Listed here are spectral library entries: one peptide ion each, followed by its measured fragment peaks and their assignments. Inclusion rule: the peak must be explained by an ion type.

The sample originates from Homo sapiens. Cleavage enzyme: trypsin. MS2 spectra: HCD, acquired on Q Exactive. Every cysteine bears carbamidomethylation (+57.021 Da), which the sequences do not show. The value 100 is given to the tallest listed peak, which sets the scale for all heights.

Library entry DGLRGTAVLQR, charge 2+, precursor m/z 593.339
m/z = 143.1178; rel_int = 3; assignment = int(GL-CO)
m/z = 158.0923; rel_int = 3; assignment = y(1)-NH3+
m/z = 171.1127; rel_int = 3; assignment = int(GL)
m/z = 175.1188; rel_int = 24; assignment = y(1)+
m/z = 268.1283; rel_int = 5; assignment = b(3)-H2O+
m/z = 535.8240; rel_int = 100; assignment = y(10)++
m/z = 584.3351; rel_int = 5; assignment = parent-H2O++
m/z = 584.8294; rel_int = 9; assignment = parent-NH3++
m/z = 687.4164; rel_int = 3; assignment = y(6)+
m/z = 744.4349; rel_int = 12; assignment = y(7)+
m/z = 770.4142; rel_int = 9; assignment = b(8)+
m/z = 883.5018; rel_int = 11; assignment = b(9)+
m/z = 1011.5601; rel_int = 6; assignment = b(10)+
P(correct): 0.99

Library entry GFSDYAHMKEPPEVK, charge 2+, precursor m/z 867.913
m/z = 110.0715; rel_int = 12; assignment = H immonium
m/z = 120.0809; rel_int = 9; assignment = F immonium
m/z = 129.1022; rel_int = 14; assignment = y(1)-H2O+
m/z = 130.0862; rel_int = 9; assignment = y(1)-NH3+
m/z = 147.1126; rel_int = 14; assignment = y(1)+
m/z = 177.1022; rel_int = 17; assignment = a(2)+
m/z = 205.0972; rel_int = 12; assignment = b(2)+
m/z = 227.1026; rel_int = 6; assignment = int(EP)
m/z = 246.1811; rel_int = 24; assignment = y(2)+
m/z = 324.1552; rel_int = 7; assignment = int(EPP)
m/z = 407.1552; rel_int = 6; assignment = b(4)+
m/z = 423.2234; rel_int = 7; assignment = int(PPEV)
m/z = 472.2761; rel_int = 14; assignment = y(4)+
m/z = 547.7866; rel_int = 9; assignment = y(9)++
m/z = 551.3182; rel_int = 9; assignment = y(5)-H2O+
m/z = 569.3284; rel_int = 100; assignment = y(5)+
m/z = 664.8366; rel_int = 9; assignment = y(11)++
m/z = 680.3607; rel_int = 8; assignment = y(6)-H2O+
m/z = 698.3705; rel_int = 8; assignment = y(6)+
m/z = 745.3221; rel_int = 7; assignment = b(13)++
m/z = 745.8242; rel_int = 8; assignment = b(13)++ 13C
m/z = 750.3188; rel_int = 11; assignment = a(7)+
m/z = 765.8654; rel_int = 8; assignment = y(13)++
m/z = 778.3137; rel_int = 21; assignment = b(7)+
m/z = 794.8576; rel_int = 11; assignment = b(14)++
m/z = 795.3580; rel_int = 12; assignment = b(14)++ 13C
m/z = 826.4658; rel_int = 15; assignment = y(7)+
m/z = 858.9051; rel_int = 7; assignment = parent-H2O++
m/z = 881.3599; rel_int = 6; assignment = a(8)+
m/z = 909.3542; rel_int = 20; assignment = b(8)+
m/z = 957.5060; rel_int = 19; assignment = y(8)+
m/z = 1037.4487; rel_int = 10; assignment = b(9)+
m/z = 1094.5638; rel_int = 19; assignment = y(9)+
m/z = 1148.4810; rel_int = 27; assignment = b(10)-H2O+
m/z = 1165.6035; rel_int = 11; assignment = y(10)+
m/z = 1166.4868; rel_int = 26; assignment = b(10)+
m/z = 1489.6410; rel_int = 7; assignment = b(13)+
P(correct): 0.99

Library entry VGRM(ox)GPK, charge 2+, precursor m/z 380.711
m/z = 112.0870; rel_int = 7; assignment = R-NH3 immonium
m/z = 129.1022; rel_int = 45; assignment = a(2)+
m/z = 130.0862; rel_int = 10; assignment = y(1)-NH3+
m/z = 147.1125; rel_int = 20; assignment = y(1)+
m/z = 226.1548; rel_int = 19; assignment = y(2)-H2O+
m/z = 244.1654; rel_int = 37; assignment = y(2)+
m/z = 371.7013; rel_int = 8; assignment = parent-H2O++
m/z = 372.1966; rel_int = 27; assignment = parent-NH3++
m/z = 489.2594; rel_int = 48; assignment = a(5)+
m/z = 500.2281; rel_int = 7; assignment = b(5)-NH3+
m/z = 517.2543; rel_int = 100; assignment = b(5)+
m/z = 604.3134; rel_int = 8; assignment = y(5)+
P(correct): 0.90

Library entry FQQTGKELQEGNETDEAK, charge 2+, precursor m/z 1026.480
m/z = 101.0712; rel_int = 18; assignment = Q immonium
m/z = 120.0808; rel_int = 61; assignment = F immonium
m/z = 129.1021; rel_int = 30; assignment = y(1)-H2O+
m/z = 147.1126; rel_int = 25; assignment = y(1)+
m/z = 218.1497; rel_int = 49; assignment = y(2)+
m/z = 259.1079; rel_int = 18; assignment = b(2)-NH3+
m/z = 276.1340; rel_int = 100; assignment = b(2)+
m/z = 329.1815; rel_int = 31; assignment = y(3)-H2O+
m/z = 347.1920; rel_int = 39; assignment = y(3)+
m/z = 404.1923; rel_int = 41; assignment = b(3)+
m/z = 462.2189; rel_int = 31; assignment = y(4)+
m/z = 505.2400; rel_int = 19; assignment = b(4)+
m/z = 563.2665; rel_int = 45; assignment = y(5)+
m/z = 692.3079; rel_int = 19; assignment = y(6)+
m/z = 801.3893; rel_int = 22; assignment = b(7)-H2O+
m/z = 819.3970; rel_int = 37; assignment = b(7)+
m/z = 824.8836; rel_int = 20; assignment = y(15)++
m/z = 863.3726; rel_int = 76; assignment = y(8)+
m/z = 879.9078; rel_int = 26; assignment = y(16)-H2O++
m/z = 880.4023; rel_int = 73; assignment = y(16)-NH3++
m/z = 888.9153; rel_int = 34; assignment = y(16)++
m/z = 932.4828; rel_int = 32; assignment = b(8)+
m/z = 992.4145; rel_int = 67; assignment = y(9)+
m/z = 1017.4732; rel_int = 70; assignment = parent-H2O++
m/z = 1060.5396; rel_int = 28; assignment = b(9)+
m/z = 1103.4456; rel_int = 35; assignment = y(10)-NH3+
m/z = 1120.4727; rel_int = 41; assignment = y(10)+
m/z = 1189.5815; rel_int = 24; assignment = b(10)+
m/z = 1233.5576; rel_int = 77; assignment = y(11)+
m/z = 1362.6008; rel_int = 81; assignment = y(12)+
m/z = 1490.6949; rel_int = 30; assignment = y(13)+
m/z = 1547.7155; rel_int = 59; assignment = y(14)+
m/z = 1648.7639; rel_int = 55; assignment = y(15)+
m/z = 1705.7578; rel_int = 22; assignment = b(15)+
m/z = 1776.8228; rel_int = 17; assignment = y(16)+
P(correct): 0.99

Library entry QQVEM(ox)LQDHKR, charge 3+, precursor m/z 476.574
m/z = 101.0713; rel_int = 24; assignment = a(1)+
m/z = 110.0714; rel_int = 38; assignment = H immonium
m/z = 175.1188; rel_int = 100; assignment = y(1)+
m/z = 220.6400; rel_int = 40; assignment = y(3)++
m/z = 240.0976; rel_int = 63; assignment = b(2)-NH3+
m/z = 303.2130; rel_int = 21; assignment = y(2)+
m/z = 398.7241; rel_int = 24; assignment = y(6)++
m/z = 440.2416; rel_int = 28; assignment = y(7)-CH4SO++
m/z = 440.2721; rel_int = 48; assignment = y(3)+
m/z = 467.2236; rel_int = 20; assignment = b(4)-H2O+
m/z = 470.5689; rel_int = 46; assignment = parent-H2O+++
m/z = 472.2420; rel_int = 34; assignment = y(7)++
m/z = 504.7628; rel_int = 27; assignment = y(8)-CH4SO++
m/z = 527.7578; rel_int = 41; assignment = y(8)-H2O++
m/z = 536.7625; rel_int = 36; assignment = y(8)++
m/z = 554.2982; rel_int = 33; assignment = y(9)-CH4SO++
m/z = 555.2990; rel_int = 56; assignment = y(4)+
m/z = 586.2971; rel_int = 33; assignment = y(9)++
m/z = 614.2581; rel_int = 26; assignment = b(5)-H2O+
m/z = 683.3572; rel_int = 47; assignment = y(5)+
m/z = 796.4403; rel_int = 32; assignment = y(6)+
P(correct): 0.99